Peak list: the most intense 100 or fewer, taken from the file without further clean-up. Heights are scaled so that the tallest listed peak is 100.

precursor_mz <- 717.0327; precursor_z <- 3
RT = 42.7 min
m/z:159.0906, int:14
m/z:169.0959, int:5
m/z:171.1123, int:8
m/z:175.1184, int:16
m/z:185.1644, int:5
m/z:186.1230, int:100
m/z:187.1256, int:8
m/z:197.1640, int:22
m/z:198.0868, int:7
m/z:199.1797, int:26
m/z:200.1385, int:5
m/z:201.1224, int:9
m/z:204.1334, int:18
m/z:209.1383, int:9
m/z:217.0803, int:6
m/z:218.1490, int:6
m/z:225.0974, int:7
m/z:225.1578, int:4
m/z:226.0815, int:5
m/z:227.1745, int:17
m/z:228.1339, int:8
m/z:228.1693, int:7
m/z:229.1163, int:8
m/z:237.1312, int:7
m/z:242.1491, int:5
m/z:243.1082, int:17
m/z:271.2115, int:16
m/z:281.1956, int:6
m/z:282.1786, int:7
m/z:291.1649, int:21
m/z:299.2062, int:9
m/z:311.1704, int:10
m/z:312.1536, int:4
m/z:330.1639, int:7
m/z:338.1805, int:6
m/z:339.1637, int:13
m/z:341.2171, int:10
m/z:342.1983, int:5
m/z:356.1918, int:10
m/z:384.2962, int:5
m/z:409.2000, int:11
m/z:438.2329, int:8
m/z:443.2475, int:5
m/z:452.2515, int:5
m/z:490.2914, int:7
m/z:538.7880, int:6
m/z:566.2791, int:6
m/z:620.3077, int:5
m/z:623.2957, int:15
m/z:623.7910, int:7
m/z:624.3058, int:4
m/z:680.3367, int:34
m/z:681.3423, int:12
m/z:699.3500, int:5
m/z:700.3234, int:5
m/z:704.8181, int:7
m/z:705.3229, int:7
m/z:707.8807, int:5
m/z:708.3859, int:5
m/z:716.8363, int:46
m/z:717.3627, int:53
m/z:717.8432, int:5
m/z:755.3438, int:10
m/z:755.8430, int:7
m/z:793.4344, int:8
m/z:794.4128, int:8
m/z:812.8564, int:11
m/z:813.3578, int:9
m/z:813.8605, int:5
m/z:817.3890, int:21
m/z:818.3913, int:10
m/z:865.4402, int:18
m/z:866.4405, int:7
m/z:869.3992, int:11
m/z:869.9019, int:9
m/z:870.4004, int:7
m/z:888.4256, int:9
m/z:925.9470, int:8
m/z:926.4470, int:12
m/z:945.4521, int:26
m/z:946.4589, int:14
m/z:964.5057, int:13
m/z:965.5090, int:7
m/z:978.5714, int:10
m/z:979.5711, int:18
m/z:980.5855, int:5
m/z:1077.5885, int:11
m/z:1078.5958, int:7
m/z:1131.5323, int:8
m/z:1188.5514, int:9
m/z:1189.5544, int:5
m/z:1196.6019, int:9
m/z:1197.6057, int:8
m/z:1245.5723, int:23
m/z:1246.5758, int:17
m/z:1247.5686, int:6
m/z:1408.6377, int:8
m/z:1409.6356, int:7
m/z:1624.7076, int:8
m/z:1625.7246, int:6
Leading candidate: [Carbamidomethyl]-KIIIDTYGGWGAHGGGAFSGK
ID confidence: very likely, 85%
Runners-up: anything else (long shot, 15%)
Mods: carbamidomethylation on the N-terminus | Chemical formula: C98H145N27O28 | Precursor mass error: +0.5 ppm | Matched intensity: 59% | Measured neutral mass: 2148.076 Da | Residues the ladder does not order: G14-A17, G20-K21
Fragment assignments: immonium W = 159.0906 | b1 = 186.1230 | b1+i = 187.1256 | internal II-CO = 199.1797 | internal ID-CO = 201.1224 | y2 = 204.1334 | internal DT = 217.0803 | internal II = 227.1745 | internal ID = 229.1163 | internal GGGA = 243.1082 | a2 = 271.2115 | b2-H2O = 281.1956 | b2-NH3 = 282.1786 | y3 = 291.1649 | b2 = 299.2062 | internal IDT-H2O = 312.1536 | internal IDT = 330.1639 | internal IID = 342.1983 | a3 = 384.2962 | y9²⁺ = 409.2000 | y4 = 438.2329 | internal IIDT = 443.2475 | y14²⁺ = 623.2957 | y8 = 680.3367 | y8+i = 681.3423 | y15²⁺ = 704.8181 | y15²⁺+i = 705.3229 | y16²⁺ = 755.3438 | y16²⁺+i = 755.8430 | y17²⁺ = 812.8564 | y17²⁺+i = 813.3578 | y17²⁺+2i = 813.8605 | y9 = 817.3890 | y9+i = 818.3913 | y18²⁺ = 869.3992 | y18²⁺+i = 869.9019 | y18²⁺+2i = 870.4004 | y10 = 888.4256 | y19²⁺ = 925.9470 | y19²⁺+i = 926.4470 | y11 = 945.4521 | y11+i = 946.4589 | y12 = 1131.5323 | y13 = 1188.5514 | y13+i = 1189.5544 | y14 = 1245.5723 | y14+i = 1246.5758 | y14+2i = 1247.5686 | y15 = 1408.6377 | y15+i = 1409.6356 | y17 = 1624.7076 | y17+i = 1625.7246

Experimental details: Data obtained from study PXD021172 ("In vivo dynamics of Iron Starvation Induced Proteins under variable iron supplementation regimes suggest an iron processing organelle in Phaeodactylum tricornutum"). Material from Phaeodactylum tricornutum was analysed. Experimental condition: material: cells. enzyme=trypsin. MS/MS acquired on Q Exactive Plus.